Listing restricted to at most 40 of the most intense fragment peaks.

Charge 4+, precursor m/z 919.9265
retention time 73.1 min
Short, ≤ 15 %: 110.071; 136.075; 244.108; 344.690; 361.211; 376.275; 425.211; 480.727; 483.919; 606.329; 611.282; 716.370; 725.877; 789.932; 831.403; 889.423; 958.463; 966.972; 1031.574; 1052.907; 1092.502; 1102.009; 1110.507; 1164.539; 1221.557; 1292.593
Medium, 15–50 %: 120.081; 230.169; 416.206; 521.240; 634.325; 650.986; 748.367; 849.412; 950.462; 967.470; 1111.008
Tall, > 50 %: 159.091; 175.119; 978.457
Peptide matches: {"(tmt)-MC(cam)INTEWGAFGDDGSLEDIRTEFDRELDR": "firm"}
Modifications: a TMT 6/10/11-plex tag on the N-terminus and carbamidomethylation on C2
Elemental formula: C153[13C]4H239N42[15N]O55S2
Share of listed intensity explained: 78%
Cleavages seen: 14 of 28
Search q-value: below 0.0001
Protein: Hexokinase-1 (Hk1, P17710)
Protein positions: 311-339
Measured neutral mass: 3675.677 Da
Stretches of unproven order: F10-D13, G14-D18, I19-E22, F23-D24, R25-D28
Assignments: 120.081 is Imm-F | 159.091 is Imm-W | 175.119 is y1 | 230.169 is whole tag | 244.108 is int WG | 344.690 is y5^2 | 361.211 is b1 | 483.919 is y11^3 | 521.240 is b2 | 606.329 is a3 | 634.325 is b3 | 650.986 is y16^3 | 716.370 is y11-H2O^2 | 748.367 is b4 | 831.403 is b5-H2O | 849.412 is b5 | 950.462 is y7 | 966.972 is y16-H2O^2 | 967.470 is y16-NH3^2 | 978.457 is b6 | 1110.507 is y19-H2O^2 | 1111.008 is y19-NH3^2 | 1164.539 is b7 | 1221.557 is b8 | 1292.593 is b9

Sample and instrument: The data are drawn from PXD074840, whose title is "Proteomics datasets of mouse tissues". Taxon: Mus musculus. The enzyme used for digestion was trypsin. Measured on Orbitrap Exploris 240 (HCD).